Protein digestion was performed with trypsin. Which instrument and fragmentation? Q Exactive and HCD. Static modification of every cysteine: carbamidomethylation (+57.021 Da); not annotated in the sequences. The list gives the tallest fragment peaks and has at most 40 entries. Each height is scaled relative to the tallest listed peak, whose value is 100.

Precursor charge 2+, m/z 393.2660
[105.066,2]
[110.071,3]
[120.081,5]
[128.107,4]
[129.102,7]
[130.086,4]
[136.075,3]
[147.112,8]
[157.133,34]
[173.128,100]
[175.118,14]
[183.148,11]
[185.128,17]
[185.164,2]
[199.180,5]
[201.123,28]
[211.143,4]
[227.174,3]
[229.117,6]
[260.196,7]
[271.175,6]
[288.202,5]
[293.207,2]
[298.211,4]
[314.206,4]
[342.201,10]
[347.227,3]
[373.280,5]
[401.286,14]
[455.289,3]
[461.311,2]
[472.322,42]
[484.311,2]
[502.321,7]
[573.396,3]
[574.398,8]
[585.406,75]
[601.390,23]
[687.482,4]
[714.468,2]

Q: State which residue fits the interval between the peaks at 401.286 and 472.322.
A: The spacing of 71.036 matches alanine (A), whose residue mass is 71.037.

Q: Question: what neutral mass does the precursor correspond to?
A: In daltons, 784.517, from (m/z − 1.00728) × 2.

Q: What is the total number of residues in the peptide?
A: Peptide length = 7 residues.

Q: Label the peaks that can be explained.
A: 175.118 (y_1), 288.202 (y_2), 401.286 (y_3), 472.322 (y_4), 585.406 (y_5), 293.207 (y_5 2+), 201.123 (b_2), 314.206 (b_3), 271.175 (y_2-NH3), 173.128 (a_2), 157.133 (int IA-CO), 185.128 (int IA), 199.180 (int II-CO), 227.174 (int II), 298.211 (int IIA)

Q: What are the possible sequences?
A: SIIAIIR (confidence 90%) / SILAIIR (confidence 10%)
These differ only by I and L, which have the same mass.

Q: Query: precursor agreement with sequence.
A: Using the theoretical m/z of 393.2658, one obtains an error of +0.5 ppm.

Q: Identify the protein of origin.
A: Guanine nucleotide-binding protein G(i) subunit alpha-3 (GNAI3, P08754), residues 80 to 86; the same sequence is also encoded elsewhere (other genes: 3).

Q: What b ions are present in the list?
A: b2 and b3.

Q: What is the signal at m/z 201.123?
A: m/z 201.123 corresponds to b_2, i.e. the first 2 residues (SI), charge 1+.